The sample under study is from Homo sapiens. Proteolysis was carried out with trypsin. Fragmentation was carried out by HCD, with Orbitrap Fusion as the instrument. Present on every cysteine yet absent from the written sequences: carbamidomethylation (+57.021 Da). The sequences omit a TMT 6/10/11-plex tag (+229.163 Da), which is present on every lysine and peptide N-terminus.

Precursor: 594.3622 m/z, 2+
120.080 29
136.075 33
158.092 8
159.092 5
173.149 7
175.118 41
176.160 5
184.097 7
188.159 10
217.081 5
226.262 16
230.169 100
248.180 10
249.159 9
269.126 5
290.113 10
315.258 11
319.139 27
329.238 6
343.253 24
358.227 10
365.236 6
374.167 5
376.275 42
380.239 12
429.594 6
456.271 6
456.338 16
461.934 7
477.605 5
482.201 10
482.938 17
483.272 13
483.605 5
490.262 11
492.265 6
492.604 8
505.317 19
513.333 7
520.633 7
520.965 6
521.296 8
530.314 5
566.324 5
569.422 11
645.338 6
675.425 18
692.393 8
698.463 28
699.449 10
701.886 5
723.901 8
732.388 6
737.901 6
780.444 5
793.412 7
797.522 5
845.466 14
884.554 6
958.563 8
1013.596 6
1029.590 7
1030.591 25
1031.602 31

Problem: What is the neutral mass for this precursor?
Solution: 1186.710 Da, from (m/z − 1.00728) × 2.

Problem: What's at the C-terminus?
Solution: R = arginine.

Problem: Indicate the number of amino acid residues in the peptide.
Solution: It has 8 residues.

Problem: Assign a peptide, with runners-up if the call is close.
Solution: LLLEVSER (99%)

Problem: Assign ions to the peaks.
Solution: 175.118 -> y(1); 490.262 -> y(4); 732.388 -> y(6); 845.466 -> y(7); 343.253 -> b(1); 456.338 -> b(2); 569.422 -> b(3); 698.463 -> b(4); 797.522 -> b(5); 884.554 -> b(6); 1013.596 -> b(7); 158.092 -> y(1)-NH3; 374.167 -> y(3)-NH3; 315.258 -> a(1); 230.169 -> cleaved tag

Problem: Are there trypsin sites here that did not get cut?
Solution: Zero.

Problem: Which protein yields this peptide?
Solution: Prolyl 3-hydroxylase 3 (P3H3, Q8IVL6), residues 534 to 541.

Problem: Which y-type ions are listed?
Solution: y1, y4, y6 and y7.

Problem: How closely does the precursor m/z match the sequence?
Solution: The error is -2.2 ppm, given a calculated m/z of 594.3635.